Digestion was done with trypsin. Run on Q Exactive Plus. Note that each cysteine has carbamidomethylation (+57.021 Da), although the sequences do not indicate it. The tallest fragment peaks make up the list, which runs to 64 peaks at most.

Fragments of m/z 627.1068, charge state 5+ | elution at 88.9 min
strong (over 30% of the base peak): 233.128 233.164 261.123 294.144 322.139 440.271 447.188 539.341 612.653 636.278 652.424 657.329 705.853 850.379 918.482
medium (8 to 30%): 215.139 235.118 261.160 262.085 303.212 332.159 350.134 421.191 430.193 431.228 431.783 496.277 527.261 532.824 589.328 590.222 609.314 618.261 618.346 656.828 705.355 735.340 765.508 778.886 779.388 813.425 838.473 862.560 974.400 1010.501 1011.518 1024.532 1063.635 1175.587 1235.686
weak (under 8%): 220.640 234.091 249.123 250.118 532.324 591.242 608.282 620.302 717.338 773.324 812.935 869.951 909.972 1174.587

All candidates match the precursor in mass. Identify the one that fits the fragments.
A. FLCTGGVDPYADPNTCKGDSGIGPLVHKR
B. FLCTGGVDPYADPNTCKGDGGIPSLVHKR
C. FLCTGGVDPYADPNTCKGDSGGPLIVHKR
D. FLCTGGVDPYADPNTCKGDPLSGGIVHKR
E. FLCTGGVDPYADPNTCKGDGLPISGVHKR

Result: C, FLCTGGVDPYADPNTCKGDSGGPLIVHKR. b and y ions matched: 19 for A, 19 for B, 22 for C, 19 for D and 18 for E.

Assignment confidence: firm
Assigned peaks:
mz,ion
539.34,y4
233.13,PY-28 internal
447.19,DPYA internal
652.42,y5
918.48,y17^2
440.27,y3
233.16,a2
850.38,b8
636.28,b6
612.65,y17^3
261.12,PY internal
421.19,b3
261.16,b2
1235.69,y12
431.78,y7^2
1063.64,y10
332.16,PYA internal
765.51,y6
862.56,y7
618.35,y12^2
262.09,CT internal
303.21,y2
350.13,YAD internal
618.26,b6-18
1011.52,y19^2
532.82,y10^2 iso1
735.34,b7
869.95,y16^2
234.09,CT-28 internal
909.97,y17-17^2
608.28,a6
532.32,y10^2
220.64,y3^2
812.94,y15^2
717.34,b7-18